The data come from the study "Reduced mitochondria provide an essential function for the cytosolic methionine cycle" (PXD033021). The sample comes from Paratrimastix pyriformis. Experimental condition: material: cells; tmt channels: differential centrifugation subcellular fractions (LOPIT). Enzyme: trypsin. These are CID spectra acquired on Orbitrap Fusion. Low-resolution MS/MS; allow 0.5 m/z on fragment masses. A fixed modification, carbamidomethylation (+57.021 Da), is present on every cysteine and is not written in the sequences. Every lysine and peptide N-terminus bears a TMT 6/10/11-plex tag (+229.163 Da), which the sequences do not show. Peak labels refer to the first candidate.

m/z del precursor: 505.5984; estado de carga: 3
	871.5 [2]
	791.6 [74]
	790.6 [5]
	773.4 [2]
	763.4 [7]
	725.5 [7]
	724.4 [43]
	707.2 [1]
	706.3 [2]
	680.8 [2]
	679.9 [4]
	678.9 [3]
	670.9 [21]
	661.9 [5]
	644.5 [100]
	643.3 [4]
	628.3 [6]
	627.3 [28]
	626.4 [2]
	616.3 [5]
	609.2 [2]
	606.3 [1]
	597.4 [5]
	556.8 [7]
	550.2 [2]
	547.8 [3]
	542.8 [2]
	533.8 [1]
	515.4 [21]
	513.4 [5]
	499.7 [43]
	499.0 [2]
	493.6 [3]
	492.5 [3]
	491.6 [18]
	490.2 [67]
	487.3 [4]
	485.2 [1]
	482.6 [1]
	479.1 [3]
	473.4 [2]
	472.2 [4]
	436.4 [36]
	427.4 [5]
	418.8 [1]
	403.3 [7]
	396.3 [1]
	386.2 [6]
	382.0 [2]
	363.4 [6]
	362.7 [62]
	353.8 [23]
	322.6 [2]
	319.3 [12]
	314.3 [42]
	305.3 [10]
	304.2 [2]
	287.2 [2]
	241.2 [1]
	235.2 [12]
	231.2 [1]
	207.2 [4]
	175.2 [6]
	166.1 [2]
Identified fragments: y1 +R = 175.2, y2 +E = 304.2, y3 +V = 403.3, y4 +S = 490.2, y5 +H = 627.3, y5²⁺ = 314.3, y6 +P = 724.4, y6²⁺ = 362.7, y7²⁺ +F = 436.4, b3 +GVE = 515.4, b4 +E = 644.5, b5 +F = 791.6, b7²⁺ +PH = 513.4, b10²⁺ +SVE = 670.9, y5-H2O²⁺ = 305.3, y6-H2O²⁺ = 353.8, a3 = 487.3, precursor-H2O³⁺ = 499.7, y5 13C = 628.3, y6 13C = 725.5
Possible identities:
1) GVEEFPHSVER: firm
Modified residues: only the fixed ones
Formula: C64[13C]4H104N17[15N]O21
Theoretical neutral mass: 1513.7728 Da
Mass error: +0.4 ppm
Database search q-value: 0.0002
Source protein: CDT1 Geminin-binding domain-containing protein (PAPYR_1409, A0ABQ8USV4)
Location: 72-82
Precursor neutral mass: 1513.773 Da
Order not shown by the fragments: G1-E3